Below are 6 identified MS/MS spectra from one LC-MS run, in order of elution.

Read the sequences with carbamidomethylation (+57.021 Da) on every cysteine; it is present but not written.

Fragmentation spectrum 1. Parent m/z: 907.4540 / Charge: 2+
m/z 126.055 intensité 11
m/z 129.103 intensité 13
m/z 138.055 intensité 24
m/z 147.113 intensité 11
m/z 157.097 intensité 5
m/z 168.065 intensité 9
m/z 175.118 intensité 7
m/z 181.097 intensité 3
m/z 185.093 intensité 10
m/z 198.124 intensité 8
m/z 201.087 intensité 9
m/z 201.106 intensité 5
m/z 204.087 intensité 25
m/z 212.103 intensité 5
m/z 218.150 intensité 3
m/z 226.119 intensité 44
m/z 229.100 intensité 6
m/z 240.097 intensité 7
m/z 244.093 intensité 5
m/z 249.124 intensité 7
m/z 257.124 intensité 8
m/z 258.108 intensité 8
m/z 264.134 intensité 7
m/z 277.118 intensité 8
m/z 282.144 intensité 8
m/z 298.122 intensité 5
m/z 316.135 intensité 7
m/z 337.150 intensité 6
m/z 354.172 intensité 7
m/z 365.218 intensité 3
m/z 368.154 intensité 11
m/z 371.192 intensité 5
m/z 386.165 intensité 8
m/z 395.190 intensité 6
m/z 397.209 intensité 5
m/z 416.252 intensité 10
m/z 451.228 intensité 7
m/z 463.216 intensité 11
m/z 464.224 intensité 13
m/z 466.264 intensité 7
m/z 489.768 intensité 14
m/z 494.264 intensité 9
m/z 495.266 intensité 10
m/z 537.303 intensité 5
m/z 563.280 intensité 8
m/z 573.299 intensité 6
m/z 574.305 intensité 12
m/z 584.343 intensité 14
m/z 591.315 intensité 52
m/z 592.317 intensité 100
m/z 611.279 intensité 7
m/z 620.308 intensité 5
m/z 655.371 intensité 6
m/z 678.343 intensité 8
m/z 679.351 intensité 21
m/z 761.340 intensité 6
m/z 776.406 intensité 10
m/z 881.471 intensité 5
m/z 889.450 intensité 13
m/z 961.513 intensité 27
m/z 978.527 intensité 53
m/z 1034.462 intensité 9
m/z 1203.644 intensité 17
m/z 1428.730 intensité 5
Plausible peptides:
1. QGAEPQPQPPEAPAPTAK [99%]
Monoisotopic mass: 1812.9006 Da
Observed mass: 1812.893 Da
Order not fixed by the main ion series: Q1-A3, P5-Q6, P7-Q8, P10-E11, P13-A14, P15-T16
Fragment matches: y1 = 147.113 | y2 = 218.150 | y4 = 416.252 | y6 = 584.343 | y7 = 655.371 | y9 = 881.471 | y10 = 978.527 | y10^2 = 489.768 | y12 = 1203.644 | y14 = 1428.730 | b3 = 257.124 | b4 = 386.165 | b6 = 611.279 | y1-18 = 129.103 | y10-17 = 961.513 | b3-17 = 240.097 | b4-18 = 368.154 | int(GAE) = 258.108 | int(PQPQ) = 451.228 | int(PPEAPA) = 563.280 | int(PQPPEA) = 620.308

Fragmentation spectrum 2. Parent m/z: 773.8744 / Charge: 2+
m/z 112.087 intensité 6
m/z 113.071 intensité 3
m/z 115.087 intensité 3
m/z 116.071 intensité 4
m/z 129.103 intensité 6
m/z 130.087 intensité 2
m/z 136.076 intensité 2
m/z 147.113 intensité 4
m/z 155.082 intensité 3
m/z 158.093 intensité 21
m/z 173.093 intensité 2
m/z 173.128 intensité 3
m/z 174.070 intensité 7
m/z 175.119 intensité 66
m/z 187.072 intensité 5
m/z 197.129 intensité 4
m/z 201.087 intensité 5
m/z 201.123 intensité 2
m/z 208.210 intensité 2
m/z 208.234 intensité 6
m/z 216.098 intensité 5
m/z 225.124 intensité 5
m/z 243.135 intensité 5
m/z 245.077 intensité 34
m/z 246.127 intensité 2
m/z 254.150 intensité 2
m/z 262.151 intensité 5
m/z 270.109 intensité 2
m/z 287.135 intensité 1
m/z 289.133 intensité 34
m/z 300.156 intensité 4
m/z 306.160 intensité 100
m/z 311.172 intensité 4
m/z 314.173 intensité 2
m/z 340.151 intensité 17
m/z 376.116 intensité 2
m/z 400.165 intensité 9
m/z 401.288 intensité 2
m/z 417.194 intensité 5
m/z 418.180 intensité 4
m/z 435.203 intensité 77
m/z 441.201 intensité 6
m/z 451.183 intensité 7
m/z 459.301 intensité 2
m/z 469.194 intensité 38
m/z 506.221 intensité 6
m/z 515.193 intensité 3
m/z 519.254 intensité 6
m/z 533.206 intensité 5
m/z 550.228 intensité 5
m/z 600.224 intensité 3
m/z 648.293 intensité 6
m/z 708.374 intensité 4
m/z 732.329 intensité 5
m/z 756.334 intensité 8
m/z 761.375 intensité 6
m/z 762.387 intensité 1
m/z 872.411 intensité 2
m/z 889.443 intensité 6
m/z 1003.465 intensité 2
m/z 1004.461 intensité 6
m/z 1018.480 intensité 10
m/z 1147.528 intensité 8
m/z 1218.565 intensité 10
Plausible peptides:
1. LSQAEEQLEQESR [99%]
Monoisotopic mass: 1545.7271 Da
Observed mass: 1545.734 Da
Order not fixed by the main ion series: L1-S2, Q10-E11
Fragment matches: y1 = 175.119 | y2 = 262.151 | y4 = 519.254 | y5 = 648.293 | y6 = 761.375 | y7 = 889.443 | y8 = 1018.480 | y9 = 1147.528 | y10 = 1218.565 | b2 = 201.123 | y1-17 = 158.093 | y7-17 = 872.411 | b3-18 = 311.172 | a2 = 173.128 | int(SQA) = 287.135 | imm R-17 = 112.087

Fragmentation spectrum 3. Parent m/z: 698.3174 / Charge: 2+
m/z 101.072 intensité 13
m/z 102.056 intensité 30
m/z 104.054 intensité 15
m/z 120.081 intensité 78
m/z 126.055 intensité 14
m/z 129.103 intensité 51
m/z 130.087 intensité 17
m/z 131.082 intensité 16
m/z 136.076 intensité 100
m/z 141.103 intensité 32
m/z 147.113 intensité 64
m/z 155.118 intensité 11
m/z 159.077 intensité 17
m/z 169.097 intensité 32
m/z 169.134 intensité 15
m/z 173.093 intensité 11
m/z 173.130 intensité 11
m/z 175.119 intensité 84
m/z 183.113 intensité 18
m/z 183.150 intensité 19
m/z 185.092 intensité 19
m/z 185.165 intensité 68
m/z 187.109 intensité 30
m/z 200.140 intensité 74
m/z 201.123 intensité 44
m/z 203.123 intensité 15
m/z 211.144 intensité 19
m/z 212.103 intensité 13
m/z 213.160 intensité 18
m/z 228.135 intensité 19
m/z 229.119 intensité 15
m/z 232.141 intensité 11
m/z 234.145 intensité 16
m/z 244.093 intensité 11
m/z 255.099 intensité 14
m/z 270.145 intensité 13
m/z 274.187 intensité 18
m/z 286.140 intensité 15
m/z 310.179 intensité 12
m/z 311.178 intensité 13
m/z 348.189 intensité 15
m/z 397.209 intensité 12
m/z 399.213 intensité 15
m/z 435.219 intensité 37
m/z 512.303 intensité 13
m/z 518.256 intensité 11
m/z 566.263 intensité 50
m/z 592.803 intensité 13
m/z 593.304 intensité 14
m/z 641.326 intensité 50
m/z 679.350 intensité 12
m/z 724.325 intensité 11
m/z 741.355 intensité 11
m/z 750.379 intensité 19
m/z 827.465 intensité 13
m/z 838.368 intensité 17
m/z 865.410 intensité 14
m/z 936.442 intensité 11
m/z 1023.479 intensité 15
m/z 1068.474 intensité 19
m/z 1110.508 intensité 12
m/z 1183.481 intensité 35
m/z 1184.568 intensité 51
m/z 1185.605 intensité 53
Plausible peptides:
1. VLDTENSFEEGR [99%]
Monoisotopic mass: 1394.6314 Da
Observed mass: 1394.620 Da
Order not fixed by the main ion series: V1-L2, D3-E5, S7-E10
Fragment matches: y1 = 175.119 | y2 = 232.141 | y6 = 724.325 | y7 = 838.368 | y10 = 1183.481 | b2 = 213.160 | b3-18 = 310.179 | a2 = 185.165 | imm E = 102.056 | imm F = 120.081

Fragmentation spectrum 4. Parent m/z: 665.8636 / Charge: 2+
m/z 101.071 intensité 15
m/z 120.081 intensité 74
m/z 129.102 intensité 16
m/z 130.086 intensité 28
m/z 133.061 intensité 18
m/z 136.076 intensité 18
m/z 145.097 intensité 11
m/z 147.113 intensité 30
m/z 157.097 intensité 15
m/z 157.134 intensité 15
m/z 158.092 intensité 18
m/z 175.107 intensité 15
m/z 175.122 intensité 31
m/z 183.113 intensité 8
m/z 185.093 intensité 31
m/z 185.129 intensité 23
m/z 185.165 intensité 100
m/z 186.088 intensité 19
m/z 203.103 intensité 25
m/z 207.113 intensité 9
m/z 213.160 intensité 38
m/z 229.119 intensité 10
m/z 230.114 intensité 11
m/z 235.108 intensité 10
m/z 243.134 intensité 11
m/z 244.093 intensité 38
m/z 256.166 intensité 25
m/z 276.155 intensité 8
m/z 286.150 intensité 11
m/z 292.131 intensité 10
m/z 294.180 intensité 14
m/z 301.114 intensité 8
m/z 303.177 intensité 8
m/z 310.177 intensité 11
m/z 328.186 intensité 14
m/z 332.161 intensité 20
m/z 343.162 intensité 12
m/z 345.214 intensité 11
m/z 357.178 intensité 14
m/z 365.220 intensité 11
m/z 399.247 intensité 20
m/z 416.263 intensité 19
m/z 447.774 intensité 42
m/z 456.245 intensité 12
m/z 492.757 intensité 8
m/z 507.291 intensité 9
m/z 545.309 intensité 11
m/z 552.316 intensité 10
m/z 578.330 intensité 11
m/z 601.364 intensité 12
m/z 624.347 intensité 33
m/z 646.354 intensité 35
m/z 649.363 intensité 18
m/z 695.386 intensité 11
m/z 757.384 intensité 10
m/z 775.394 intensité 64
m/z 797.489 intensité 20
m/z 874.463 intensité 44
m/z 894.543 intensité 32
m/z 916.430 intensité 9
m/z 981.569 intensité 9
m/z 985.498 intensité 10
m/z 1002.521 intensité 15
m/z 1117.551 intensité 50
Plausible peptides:
1. TTFSPPVAAAAAVK [90%]
Monoisotopic mass: 1329.7293 Da
Observed mass: 1329.713 Da
Order not fixed by the main ion series: P6-V7, A8-V13
Fragment matches: y1 = 147.113 | y7 = 601.364 | y9 = 797.489 | y9^2 = 399.247 | y10 = 894.543 | y10^2 = 447.774 | y11 = 981.569 | b2 = 203.103 | y1-18 = 129.102 | y1-17 = 130.086 | b2-18 = 185.093 | b3-18 = 332.161 | a2 = 175.107 | int(PPV) = 294.180 | int(PPVA) = 365.220 | int(PPVAAA) = 507.291 | imm F = 120.081

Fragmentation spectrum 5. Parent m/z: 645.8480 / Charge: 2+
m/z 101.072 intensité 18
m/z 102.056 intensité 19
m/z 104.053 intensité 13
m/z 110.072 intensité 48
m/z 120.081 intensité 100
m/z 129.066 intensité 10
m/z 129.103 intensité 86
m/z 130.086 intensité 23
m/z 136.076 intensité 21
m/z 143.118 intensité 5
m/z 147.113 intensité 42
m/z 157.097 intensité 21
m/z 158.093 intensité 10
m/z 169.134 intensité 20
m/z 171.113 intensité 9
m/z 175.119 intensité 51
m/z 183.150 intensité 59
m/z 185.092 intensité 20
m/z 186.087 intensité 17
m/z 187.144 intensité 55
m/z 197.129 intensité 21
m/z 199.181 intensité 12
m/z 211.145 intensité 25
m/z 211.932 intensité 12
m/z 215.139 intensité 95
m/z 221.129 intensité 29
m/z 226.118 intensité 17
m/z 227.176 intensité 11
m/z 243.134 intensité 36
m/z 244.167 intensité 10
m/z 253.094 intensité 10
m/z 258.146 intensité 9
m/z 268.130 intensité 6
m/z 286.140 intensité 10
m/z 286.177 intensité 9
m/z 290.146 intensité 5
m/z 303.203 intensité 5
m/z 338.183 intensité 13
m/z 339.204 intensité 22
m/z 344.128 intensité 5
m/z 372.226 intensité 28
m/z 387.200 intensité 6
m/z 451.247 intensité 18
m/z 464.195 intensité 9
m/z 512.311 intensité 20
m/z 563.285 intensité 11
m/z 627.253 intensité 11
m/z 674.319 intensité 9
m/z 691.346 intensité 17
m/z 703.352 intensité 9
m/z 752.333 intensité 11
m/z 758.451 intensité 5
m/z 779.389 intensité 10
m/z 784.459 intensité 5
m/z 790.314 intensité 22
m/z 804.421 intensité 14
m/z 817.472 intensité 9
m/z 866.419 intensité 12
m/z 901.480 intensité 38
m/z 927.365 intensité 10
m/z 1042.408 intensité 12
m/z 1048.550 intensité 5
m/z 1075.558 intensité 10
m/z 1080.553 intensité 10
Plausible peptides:
1. ELFPIQMEGVK [90%]
Monoisotopic mass: 1289.6690 Da
Observed mass: 1289.681 Da
Order not fixed by the main ion series: E1-L2, M7-E8, G9-V10
Fragment matches: y1 = 147.113 | y3 = 303.203 | y5 = 563.285 | y6 = 691.346 | y7 = 804.421 | y8 = 901.480 | y8^2 = 451.247 | y9 = 1048.550 | b2 = 243.134 | y1-18 = 129.103 | y1-17 = 130.086 | y3-17 = 286.177 | y6-17 = 674.319 | a1 = 102.056 | a2 = 215.139 | int(EGV-18) = 268.130 | int(EGV) = 286.140 | int(PIQ) = 339.204 | imm Q = 101.072 | imm M = 104.053 | imm F = 120.081

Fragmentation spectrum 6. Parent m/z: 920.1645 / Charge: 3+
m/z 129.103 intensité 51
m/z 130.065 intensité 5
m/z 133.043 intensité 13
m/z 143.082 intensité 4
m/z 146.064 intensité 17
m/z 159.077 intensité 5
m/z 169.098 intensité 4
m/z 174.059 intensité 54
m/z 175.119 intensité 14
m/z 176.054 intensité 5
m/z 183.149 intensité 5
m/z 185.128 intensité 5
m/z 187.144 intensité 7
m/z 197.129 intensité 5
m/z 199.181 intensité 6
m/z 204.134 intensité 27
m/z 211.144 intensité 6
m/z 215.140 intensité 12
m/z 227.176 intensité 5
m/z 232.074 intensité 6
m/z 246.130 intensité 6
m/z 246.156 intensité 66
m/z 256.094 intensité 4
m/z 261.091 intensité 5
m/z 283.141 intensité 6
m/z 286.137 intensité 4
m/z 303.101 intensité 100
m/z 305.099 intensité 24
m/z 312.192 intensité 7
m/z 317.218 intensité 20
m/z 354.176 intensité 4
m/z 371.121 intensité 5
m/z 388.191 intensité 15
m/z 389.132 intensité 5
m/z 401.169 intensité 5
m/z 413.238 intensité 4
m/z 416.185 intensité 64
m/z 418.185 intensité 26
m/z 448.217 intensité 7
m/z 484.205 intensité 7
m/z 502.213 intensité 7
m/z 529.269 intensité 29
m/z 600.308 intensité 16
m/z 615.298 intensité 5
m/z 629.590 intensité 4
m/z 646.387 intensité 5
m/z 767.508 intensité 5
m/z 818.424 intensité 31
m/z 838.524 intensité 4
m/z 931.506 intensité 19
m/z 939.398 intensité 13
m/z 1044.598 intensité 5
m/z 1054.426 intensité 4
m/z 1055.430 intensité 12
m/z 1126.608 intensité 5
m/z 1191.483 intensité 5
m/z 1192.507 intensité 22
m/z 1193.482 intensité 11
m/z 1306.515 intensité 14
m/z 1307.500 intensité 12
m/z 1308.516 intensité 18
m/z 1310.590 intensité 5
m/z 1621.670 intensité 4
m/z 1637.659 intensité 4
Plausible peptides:
1. KLPLTTLAQCLMEGSAILGDDTLLGK [90%]
Monoisotopic mass: 2757.4656 Da
Observed mass: 2757.472 Da
Order not fixed by the main ion series: K1-L7, Q9-C10, L11-A16, G19-D20, D21-L23, G25-K26
Fragment matches: y2 = 204.134 | y3 = 317.218 | y6 = 646.387 | y8 = 818.424 | y9 = 931.506 | y10 = 1044.598 | b7 = 767.508 | b8 = 838.524 | b10 = 1126.608 | y1-18 = 129.103 | imm C(cam) = 133.043

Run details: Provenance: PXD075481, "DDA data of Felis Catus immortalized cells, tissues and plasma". This sample is of Felis catus origin. Resource study building a PeptideAtlas of the domestic cat proteome from immortalized feline cell lines, several tissues and serum using DDA proteomics. Tissues come from a single healthy cat, acquired as technical replicate runs; the aim is identification coverage, not comparison between groups. Conditions of this sample: material: brain tissue; health: healthy. Digestion enzyme: trypsin. Instrument: Q Exactive HF (fragmentation by HCD).